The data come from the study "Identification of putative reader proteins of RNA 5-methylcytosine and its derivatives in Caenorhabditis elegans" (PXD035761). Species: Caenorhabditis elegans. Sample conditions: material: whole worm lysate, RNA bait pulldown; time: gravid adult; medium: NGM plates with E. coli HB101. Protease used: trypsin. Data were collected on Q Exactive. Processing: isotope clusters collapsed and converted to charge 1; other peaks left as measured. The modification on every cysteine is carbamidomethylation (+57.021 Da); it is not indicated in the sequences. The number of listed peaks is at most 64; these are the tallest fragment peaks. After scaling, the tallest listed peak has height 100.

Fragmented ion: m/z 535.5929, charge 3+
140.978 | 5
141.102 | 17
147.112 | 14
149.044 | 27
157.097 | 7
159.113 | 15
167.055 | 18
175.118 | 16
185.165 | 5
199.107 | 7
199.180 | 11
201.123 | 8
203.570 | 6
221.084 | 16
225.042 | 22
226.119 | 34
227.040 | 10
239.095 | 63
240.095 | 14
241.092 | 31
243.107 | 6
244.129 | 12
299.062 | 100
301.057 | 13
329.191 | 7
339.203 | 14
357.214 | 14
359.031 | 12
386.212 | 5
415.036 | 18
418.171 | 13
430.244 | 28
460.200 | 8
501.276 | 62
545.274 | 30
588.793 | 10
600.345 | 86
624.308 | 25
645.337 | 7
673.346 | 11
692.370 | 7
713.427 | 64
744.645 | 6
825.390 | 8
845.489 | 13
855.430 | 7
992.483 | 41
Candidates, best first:
1) M(ox)DLNCLEILNPEK 85%
PTMs: oxidation on M1 | Precursor error: -1.1 ppm | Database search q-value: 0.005 | Protein's organism: Caenorhabditis elegans | Neutral mass: 1603.757 Da
Fragment matches:
140.978 | 5 = n/a
141.102 | 17 = n/a
147.112 | 14 = y1
149.044 | 27 = n/a
157.097 | 7 = n/a
159.113 | 15 = n/a
167.055 | 18 = n/a
175.118 | 16 = n/a
185.165 | 5 = n/a
199.107 | 7 = n/a
199.180 | 11 = n/a
201.123 | 8 = n/a
203.570 | 6 = n/a
221.084 | 16 = n/a
225.042 | 22 = n/a
226.119 | 34 = n/a
227.040 | 10 = n/a
239.095 | 63 = n/a
240.095 | 14 = n/a
241.092 | 31 = n/a
243.107 | 6 = n/a
244.129 | 12 = y4²⁺
299.062 | 100 = n/a
301.057 | 13 = n/a
329.191 | 7 = n/a
339.203 | 14 = n/a
357.214 | 14 = y6²⁺
359.031 | 12 = n/a
386.212 | 5 = n/a
415.036 | 18 = n/a
418.171 | 13 = n/a
430.244 | 28 = n/a
460.200 | 8 = n/a
501.276 | 62 = n/a
545.274 | 30 = n/a
588.793 | 10 = n/a
600.345 | 86 = y5
624.308 | 25 = n/a
645.337 | 7 = n/a
673.346 | 11 = n/a
692.370 | 7 = n/a
713.427 | 64 = y6
744.645 | 6 = n/a
825.390 | 8 = n/a
845.489 | 13 = n/a
855.430 | 7 = n/a
992.483 | 41 = n/a